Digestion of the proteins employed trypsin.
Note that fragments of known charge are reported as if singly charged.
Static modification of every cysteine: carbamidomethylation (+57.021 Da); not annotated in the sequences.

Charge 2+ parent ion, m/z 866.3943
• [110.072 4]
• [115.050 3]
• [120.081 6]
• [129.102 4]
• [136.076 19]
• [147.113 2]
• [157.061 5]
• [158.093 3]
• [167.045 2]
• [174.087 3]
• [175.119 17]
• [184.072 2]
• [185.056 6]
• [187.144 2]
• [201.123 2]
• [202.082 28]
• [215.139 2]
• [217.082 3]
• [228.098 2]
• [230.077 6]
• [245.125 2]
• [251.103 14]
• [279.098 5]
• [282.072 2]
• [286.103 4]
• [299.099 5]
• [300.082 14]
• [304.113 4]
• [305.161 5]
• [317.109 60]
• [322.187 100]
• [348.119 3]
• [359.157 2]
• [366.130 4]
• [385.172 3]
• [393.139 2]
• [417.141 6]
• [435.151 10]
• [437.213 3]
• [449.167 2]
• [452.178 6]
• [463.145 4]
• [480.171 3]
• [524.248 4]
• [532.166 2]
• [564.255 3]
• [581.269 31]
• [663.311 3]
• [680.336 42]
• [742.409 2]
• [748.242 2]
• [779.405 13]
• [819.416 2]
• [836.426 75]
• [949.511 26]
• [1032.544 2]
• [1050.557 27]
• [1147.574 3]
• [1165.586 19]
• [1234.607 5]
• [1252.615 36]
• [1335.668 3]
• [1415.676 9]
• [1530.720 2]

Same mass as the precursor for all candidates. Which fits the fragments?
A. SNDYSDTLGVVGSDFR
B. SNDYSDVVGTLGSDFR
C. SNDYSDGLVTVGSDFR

A, sequence SNDYSDTLGVVGSDFR.

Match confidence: 0.99
Marked peaks:
y2+: 322.187
y8+: 836.426
b3+: 317.109
y6+: 680.336
y12+: 1252.615
y5+: 581.269
b2+: 202.082
y10+: 1050.557
y9+: 949.511
y11+: 1165.586
imm(Y): 136.076
y1+: 175.119
b3-NH3+: 300.082
YS internal: 251.103
y7+: 779.405
y13+: 1415.676
imm(F): 120.081
ND internal: 230.077
a4+: 452.178
b2-NH3+: 185.056
y12-H2O+: 1234.607
DY internal: 279.098
y2-NH3+: 305.161
b3-H2O+: 299.099
SDT-H2O internal: 286.103
SDT internal: 304.113
b4-NH3+: 463.145
y4+: 524.248
DYS internal: 366.130
y3+: 437.213
y1-NH3+: 158.093
y6-NH3+: 663.311
DYS-H2O internal: 348.119
y11-H2O+: 1147.574
b4+: 480.171
DT internal: 217.082
a2+: 174.087
NDY internal: 393.139
TL internal: 215.139
y10-H2O+: 1032.544
y14+: 1530.720
VGSD internal: 359.157
b2-H2O+: 184.072
TL-CO internal: 187.144